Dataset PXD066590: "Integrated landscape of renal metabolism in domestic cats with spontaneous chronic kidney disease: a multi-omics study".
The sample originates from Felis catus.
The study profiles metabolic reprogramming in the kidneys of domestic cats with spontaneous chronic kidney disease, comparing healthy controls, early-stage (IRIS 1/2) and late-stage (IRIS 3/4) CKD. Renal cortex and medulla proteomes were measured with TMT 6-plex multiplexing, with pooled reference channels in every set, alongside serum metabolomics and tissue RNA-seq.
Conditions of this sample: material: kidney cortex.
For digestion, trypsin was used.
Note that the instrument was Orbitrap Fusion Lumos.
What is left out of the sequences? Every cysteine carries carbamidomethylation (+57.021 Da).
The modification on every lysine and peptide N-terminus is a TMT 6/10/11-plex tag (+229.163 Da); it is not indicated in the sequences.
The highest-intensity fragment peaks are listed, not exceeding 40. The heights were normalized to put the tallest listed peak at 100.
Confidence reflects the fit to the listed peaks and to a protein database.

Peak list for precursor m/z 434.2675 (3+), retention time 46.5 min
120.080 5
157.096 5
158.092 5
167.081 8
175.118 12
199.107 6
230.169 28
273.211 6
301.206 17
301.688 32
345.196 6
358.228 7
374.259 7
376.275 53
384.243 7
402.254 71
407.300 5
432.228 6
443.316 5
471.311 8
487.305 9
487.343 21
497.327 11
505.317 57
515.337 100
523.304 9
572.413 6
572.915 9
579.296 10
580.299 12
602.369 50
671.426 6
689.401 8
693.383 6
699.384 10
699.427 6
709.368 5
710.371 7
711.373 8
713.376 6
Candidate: ATLPSPEK [0.99]
Modifications: only the fixed ones
Molecular formula: C53[13C]8H103N11[15N]2O17
Intensity explained: 75%
Bonds covered: 7 of 7
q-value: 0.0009
Source protein: Ubiquitin-like modifier-activating enzyme 1 (UBA1, A0ABI7WAR7)
Protein positions: 845-852
Order not shown by the fragments: none
Ion assignments:
120.080 5 unassigned
157.096 5 unassigned
158.092 5 unassigned
167.081 8 unassigned
175.118 12 unassigned
199.107 6 unassigned
230.169 28 intact tag
273.211 6 a1
301.206 17 b1
301.688 32 y3(2+)
345.196 6 unassigned
358.228 7 unassigned
374.259 7 a2
376.275 53 y1
384.243 7 b2-H2O
402.254 71 b2
407.300 5 unassigned
432.228 6 unassigned
443.316 5 unassigned
471.311 8 unassigned
487.305 9 y2-H2O
487.343 21 a3
497.327 11 b3-H2O
505.317 57 y2
515.337 100 b3
523.304 9 unassigned
572.413 6 unassigned
572.915 9 unassigned
579.296 10 unassigned
580.299 12 unassigned
602.369 50 y3
671.426 6 a5
689.401 8 y4
693.383 6 unassigned
699.384 10 unassigned
699.427 6 b5
709.368 5 unassigned
710.371 7 unassigned
711.373 8 unassigned
713.376 6 unassigned